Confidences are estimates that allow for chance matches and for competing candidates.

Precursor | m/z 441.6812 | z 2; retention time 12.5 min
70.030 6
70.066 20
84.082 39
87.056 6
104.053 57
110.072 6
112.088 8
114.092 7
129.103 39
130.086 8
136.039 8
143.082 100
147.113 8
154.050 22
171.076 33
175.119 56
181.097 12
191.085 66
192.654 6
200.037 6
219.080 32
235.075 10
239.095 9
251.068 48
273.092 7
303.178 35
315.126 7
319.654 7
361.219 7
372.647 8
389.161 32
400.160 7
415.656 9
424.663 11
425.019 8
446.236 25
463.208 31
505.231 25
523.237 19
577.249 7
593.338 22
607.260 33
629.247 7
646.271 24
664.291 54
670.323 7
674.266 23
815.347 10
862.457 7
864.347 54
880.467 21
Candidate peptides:
1) SMSNC[Carbamidomethyl]QR (0.95)
Formula: C31H55N13O13S2
Share of listed intensity explained: 32%
Bonds covered: 5 of 6
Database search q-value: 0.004
From protein: Partner and localizer of BRCA2 (PALB2, Q86YC2)
Location: 415-421
Protein's organism: Homo sapiens
Stretches of unproven order: S1-M2
Fragment matches: immonium N = 87.056 | immonium M = 104.053 | immonium R-17 = 112.088 | y1 = 175.119 | a2 = 191.085 | b2 = 219.080 | y2 = 303.178 | y6-18(2+) = 389.161 | y3 = 463.208 | y4 = 577.249 | y5-18 = 646.271

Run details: The sample is from Homo sapiens. The peptides come from proteins digested with trypsin. Tandem mass spectra were obtained on Q Exactive by means of HCD fragmentation.